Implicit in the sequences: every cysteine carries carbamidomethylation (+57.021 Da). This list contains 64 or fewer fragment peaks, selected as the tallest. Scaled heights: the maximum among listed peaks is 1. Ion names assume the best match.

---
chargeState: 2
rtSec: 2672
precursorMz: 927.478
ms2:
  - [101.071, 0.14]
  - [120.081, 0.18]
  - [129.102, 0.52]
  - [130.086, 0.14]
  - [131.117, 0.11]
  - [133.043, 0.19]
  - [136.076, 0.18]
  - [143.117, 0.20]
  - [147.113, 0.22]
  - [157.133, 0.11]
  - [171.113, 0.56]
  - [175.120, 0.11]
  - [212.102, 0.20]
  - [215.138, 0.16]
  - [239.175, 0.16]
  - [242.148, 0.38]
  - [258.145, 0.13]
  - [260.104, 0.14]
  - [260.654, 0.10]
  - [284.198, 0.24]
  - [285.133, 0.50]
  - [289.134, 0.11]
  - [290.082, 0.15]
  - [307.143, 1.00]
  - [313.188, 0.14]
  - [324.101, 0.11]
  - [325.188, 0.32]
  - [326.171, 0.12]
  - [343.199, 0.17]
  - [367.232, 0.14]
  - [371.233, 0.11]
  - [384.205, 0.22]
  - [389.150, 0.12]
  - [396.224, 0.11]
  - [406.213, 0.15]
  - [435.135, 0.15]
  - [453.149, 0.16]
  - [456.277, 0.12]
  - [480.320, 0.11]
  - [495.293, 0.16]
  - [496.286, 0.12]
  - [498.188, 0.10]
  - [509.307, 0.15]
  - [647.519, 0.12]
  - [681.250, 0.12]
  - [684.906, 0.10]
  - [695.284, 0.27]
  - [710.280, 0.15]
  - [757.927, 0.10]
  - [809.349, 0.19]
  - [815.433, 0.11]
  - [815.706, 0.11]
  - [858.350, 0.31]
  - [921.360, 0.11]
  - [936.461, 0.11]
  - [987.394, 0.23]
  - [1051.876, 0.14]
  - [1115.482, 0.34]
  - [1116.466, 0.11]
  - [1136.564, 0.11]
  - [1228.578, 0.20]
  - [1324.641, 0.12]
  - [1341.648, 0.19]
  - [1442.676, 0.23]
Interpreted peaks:
y1 147.113
y2 307.143
y3 406.213
y5 695.284
y6 858.350
y7 987.394
y8 1115.482
y9 1228.578
y10 1341.648
b2 171.113
b3 284.198
y1-H2O 129.102
y1-NH3 130.086
y2-H2O 289.134
y10-NH3 1324.641
b5-H2O 495.293
a2 143.117
int. ALQ 313.188
int. LQT-H2O 325.188
int. LQT 343.199
int. CEV 389.150
Q immonium 101.071
C(cam) immonium 133.043
Y immonium 136.076
Interpretation: VALQTLLKEYCEVCK (confidence 99%)
Elemental formula: C81H136N20O25S2; Calculated mass: 1852.9427 Da; Intensity explained: 51%; Neutral mass: 1852.941 Da

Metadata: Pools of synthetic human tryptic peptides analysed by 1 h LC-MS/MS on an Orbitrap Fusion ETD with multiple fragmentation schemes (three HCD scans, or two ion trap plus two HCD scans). Recorded for this sample: run type: standard. Peptide fragmentation: HCD. The sample consists of synthetic peptides.